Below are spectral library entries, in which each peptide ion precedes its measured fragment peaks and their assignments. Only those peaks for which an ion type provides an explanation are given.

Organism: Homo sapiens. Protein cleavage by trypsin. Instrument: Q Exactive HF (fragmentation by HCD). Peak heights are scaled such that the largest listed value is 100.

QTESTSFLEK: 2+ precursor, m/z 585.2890
101.071|19 a1
102.055|54 imm. E
120.081|12 imm. F
129.102|37 y1-H2O
130.087|25 y1-NH3
147.113|51 y1
171.077|13 internal-ST-H2O
189.087|7 internal-ST
199.071|9 internal-ES-H2O
202.119|11 a2
203.104|5 internal-TE-CO
212.104|22 b2-H2O
213.087|25 b2-NH3
215.139|4 internal-LE-CO
217.082|8 internal-ES
230.113|13 b2
231.096|4 internal-TE
243.134|7 internal-LE
258.145|32 y2-H2O
261.158|5 internal-FL
276.156|33 y2
318.145|4 internal-TSF-H2O
336.155|3 internal-TSF
341.146|10 b3-H2O
342.130|10 b3-NH3
389.240|27 y3
429.164|4 b4-NH3
536.311|17 y4
576.283|100 precursor-H2O²⁺
616.257|8 b6-H2O
623.341|44 y5
724.386|40 y6
763.324|18 b7-H2O
793.408|5 y7-H2O
811.420|67 y7
876.409|12 b8-H2O
922.451|15 y8-H2O
940.464|40 y8
1005.453|12 b9-H2O
Confidence: 99%

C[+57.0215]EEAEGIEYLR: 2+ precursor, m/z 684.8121
102.056|15 imm. E
133.043|21 a1
136.076|100 imm. Y
175.119|72 y1
262.086|44 a2
290.081|51 b2
419.120|34 b3
451.270|15 y3
531.259|12 y9-H2O²⁺
580.309|18 y4
750.416|52 y6
879.455|43 y7
950.496|52 y8
1079.534|56 y9
Confidence: 99%

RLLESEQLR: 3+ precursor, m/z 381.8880
101.071|15 imm. Q
102.055|91 imm. E
112.087|16 imm. R-NH3
157.109|15 y1-H2O
158.093|18 y1-NH3
175.119|100 y1
242.198|21 a2
270.193|69 b2
271.176|8 y2-NH3
288.203|36 y2
355.281|36 a3
372.191|8 y6-H2O²⁺
398.250|10 y3-H2O
399.237|32 y3-NH3
416.262|97 y3
512.320|66 b4
527.296|20 y4-H2O
545.304|28 y4
581.344|31 b5-H2O
599.350|25 b5
614.327|11 y5-H2O
632.337|57 y5
743.370|13 y6-H2O
Confidence: 99%